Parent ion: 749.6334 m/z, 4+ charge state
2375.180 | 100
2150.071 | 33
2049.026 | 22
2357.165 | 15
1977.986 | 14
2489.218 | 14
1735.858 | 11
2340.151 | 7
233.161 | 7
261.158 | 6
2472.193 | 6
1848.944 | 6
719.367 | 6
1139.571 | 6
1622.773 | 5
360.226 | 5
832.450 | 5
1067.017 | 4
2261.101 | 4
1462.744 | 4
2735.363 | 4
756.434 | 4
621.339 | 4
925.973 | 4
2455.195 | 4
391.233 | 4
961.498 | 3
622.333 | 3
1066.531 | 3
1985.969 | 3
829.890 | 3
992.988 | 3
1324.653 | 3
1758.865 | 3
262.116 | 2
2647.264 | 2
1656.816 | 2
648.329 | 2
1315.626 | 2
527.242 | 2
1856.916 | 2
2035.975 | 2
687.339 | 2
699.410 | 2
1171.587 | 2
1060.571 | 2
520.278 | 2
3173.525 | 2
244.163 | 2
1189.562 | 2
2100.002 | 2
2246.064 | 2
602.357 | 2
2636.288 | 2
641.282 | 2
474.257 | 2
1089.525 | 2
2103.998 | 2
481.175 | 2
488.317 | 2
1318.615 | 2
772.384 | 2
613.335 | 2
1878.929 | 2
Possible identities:
  FLVFNPQTAELLC[+57.0215]HHQVEIAQEFPK: 0.99
PTMs: carbamidomethylation on C13; Error: -0.6 ppm; Share of listed intensity explained: 80%; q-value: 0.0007; Protein's organism: Mus musculus; Order not shown by the fragments: F1-L2, H14-Q16, P24-K25
Fragment annotation: 233.161 -> a2 | 244.163 -> y2 | 261.158 -> b2 | 262.116 -> internal-FN | 360.226 -> b3 | 391.233 -> y3 | 520.278 -> y4 | 527.242 -> internal-PQTAE | 621.339 -> b5 | 648.329 -> y5 | 719.367 -> y6 | 832.450 -> y7 | 961.498 -> y8 | 1060.571 -> y9 | 1066.531 -> y18-H2O²⁺ | 1067.017 -> y18-NH3²⁺ | 1139.571 -> y19²⁺ | 1462.744 -> y12 | 1622.773 -> y13 | 1735.858 -> y14 | 1848.944 -> y15 | 1977.986 -> y16 | 2049.026 -> y17 | 2150.071 -> y18 | 2261.101 -> y19-NH3 | 2357.165 -> y20-H2O | 2375.180 -> y20 | 2472.193 -> y21-NH3 | 2489.218 -> y21 | 2636.288 -> y22 | 2735.363 -> y23

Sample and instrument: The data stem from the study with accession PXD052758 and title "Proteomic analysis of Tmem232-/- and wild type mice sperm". Species of origin: Mus musculus. Conditions of this sample: material: sperm from caudal epididymis; time: 8 weeks old; multiplexed genotypes: Tmem232 knockout and wild type. Proteolytic enzyme: trypsin. Data were collected on timsTOF Pro. The software merged each recognised isotope cluster into one peak at charge 1.